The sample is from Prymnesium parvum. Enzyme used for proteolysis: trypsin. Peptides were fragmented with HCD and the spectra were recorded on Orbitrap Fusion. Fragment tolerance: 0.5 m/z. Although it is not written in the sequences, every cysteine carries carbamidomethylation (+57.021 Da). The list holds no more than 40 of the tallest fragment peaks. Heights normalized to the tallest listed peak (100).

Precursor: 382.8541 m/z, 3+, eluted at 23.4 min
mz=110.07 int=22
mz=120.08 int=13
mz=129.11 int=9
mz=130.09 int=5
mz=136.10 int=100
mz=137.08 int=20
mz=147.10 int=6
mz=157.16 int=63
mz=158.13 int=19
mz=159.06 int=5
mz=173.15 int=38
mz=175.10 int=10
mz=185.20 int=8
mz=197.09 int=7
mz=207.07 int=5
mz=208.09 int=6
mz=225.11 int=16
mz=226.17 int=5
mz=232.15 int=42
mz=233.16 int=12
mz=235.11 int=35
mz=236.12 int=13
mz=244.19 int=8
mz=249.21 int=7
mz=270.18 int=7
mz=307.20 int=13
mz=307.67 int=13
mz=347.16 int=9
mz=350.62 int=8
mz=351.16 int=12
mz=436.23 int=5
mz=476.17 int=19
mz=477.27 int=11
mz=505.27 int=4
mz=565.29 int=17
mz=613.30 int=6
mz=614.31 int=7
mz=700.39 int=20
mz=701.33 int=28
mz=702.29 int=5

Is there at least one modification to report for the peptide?
None to report.

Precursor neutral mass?
1145.540 Da; that is (m/z − 1.00728) times 3.

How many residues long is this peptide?
10 residues.

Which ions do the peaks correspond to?
y1 (175.10), y2 (232.15), y3 (347.16), y4 (476.17), y5 (613.30), y5^2+ (307.20), y6 (700.39), y6^2+ (350.62), b2 (185.20), a2 (157.16), Imm-H (110.07), Imm-Y (136.10)

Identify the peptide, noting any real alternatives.
ALYVSHEDGR
Conf.: 0.99
Could also be: none in contention

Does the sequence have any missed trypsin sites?
No missed sites.

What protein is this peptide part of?
Coronin (AB1Y20_001373, A0AB34KBU8), residues 304 to 313.

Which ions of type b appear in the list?
b2.